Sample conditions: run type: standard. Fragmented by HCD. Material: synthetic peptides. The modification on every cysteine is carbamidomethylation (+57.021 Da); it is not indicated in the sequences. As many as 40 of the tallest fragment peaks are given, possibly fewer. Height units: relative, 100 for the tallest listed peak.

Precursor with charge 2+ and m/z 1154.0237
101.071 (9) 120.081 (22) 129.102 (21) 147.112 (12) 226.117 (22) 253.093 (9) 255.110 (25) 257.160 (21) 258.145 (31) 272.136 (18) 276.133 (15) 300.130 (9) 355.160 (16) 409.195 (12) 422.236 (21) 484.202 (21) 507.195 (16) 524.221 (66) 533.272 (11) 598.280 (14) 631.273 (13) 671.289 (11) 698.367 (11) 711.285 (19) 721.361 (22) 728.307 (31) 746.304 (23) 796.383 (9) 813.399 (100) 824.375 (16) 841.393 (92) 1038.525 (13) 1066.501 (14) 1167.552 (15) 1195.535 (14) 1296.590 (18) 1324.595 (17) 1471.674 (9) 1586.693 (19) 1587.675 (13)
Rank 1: DRHDFGLPQEEFDGNQFQK
Posterior probability: 0.99
Modified residues: none | Formula: C101H143N29O34 | Theoretical neutral mass: 2306.0352 Da | Precursor error: -1.0 ppm | Explained intensity: 92% | Bond coverage: 13 of 18 | Order taken from the database: D1-R2, P8-Q9, G14-Q16, F17-Q18
Annotation: y1 = 147.112; y3 = 422.236; y6 = 721.361; b2 = 272.136; b3 = 409.195; b4 = 524.221; b5 = 671.289; b6 = 728.307; b7 = 841.393; b9 = 1066.501; b10 = 1195.535; b10²⁺ = 598.280; b11 = 1324.595; b12 = 1471.674; b13 = 1586.693; y1-H2O = 129.102; y2-H2O = 257.160; y2-NH3 = 258.145; y4-NH3 = 533.272; b2-NH3 = 255.110; b4-NH3 = 507.195; b6-NH3 = 711.285; b7-NH3 = 824.375; a7 = 813.399; a10 = 1167.552; a11 = 1296.590; int PQ = 226.117; int HD = 253.093; int QF = 276.133; int GNQ = 300.130; int PQE = 355.160; int PQEE = 484.202; int PQEEF = 631.273; imm(Q) = 101.071; imm(F) = 120.081